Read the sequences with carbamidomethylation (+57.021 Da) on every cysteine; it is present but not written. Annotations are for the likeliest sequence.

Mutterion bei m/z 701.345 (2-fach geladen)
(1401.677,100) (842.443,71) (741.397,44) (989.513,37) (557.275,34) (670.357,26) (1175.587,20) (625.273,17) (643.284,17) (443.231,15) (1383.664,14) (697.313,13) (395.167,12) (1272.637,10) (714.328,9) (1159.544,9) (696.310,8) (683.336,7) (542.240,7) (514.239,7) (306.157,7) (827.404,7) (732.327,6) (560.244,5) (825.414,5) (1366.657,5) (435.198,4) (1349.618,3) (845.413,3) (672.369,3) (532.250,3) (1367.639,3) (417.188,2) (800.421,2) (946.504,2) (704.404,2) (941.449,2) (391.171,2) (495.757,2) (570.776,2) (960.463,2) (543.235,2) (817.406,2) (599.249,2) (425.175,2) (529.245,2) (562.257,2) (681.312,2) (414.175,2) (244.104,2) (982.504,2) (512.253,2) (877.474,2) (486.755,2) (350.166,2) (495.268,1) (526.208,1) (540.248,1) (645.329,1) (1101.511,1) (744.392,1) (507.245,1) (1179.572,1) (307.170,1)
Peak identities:
- y4, 443.231
- y5 +N, 557.275
- y6 +I, 670.357
- y7 +A, 741.397
- y8 +T, 842.443
- y9 +F, 989.513
- y10 +W, 1175.587
- y11 +P, 1272.637
- b4, 560.244
- b6 +TA, 732.327
- b7 +I, 845.413
- y5-17, 540.248
- y8-17, 825.414
- b3-18, 395.167
- b4-18, 542.240
- b5-18, 643.284
- b6-18, 714.328
- b7-18, 827.404
- b8-18, 941.449
- a4, 532.250
- prec, 1401.677
- int. WFT-18, 417.188
- int. WFT, 435.198
Interpretation: EPWFTAINPNGR, probability 99%
PTMs: none | Molecular formula: C64H92N18O18 | Matched intensity: 75% | Bond coverage: 8 of 11 | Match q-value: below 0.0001 | Protein: Glutathione S-transferase (PDIGIT_LOCUS6126, A0A9W4UBX3) | Position in protein: 46-57 | Precursor neutral mass: 1400.675 Da | Stretches of unproven order: P9-R12

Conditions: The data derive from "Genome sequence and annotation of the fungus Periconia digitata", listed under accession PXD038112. Sample from Periconia digitata. Conditions of this sample: strain: Y3 (CNCM I-4278); material: mycelium. Peptides were generated by digestion with trypsin. What were the spectra measured on? timsTOF Pro.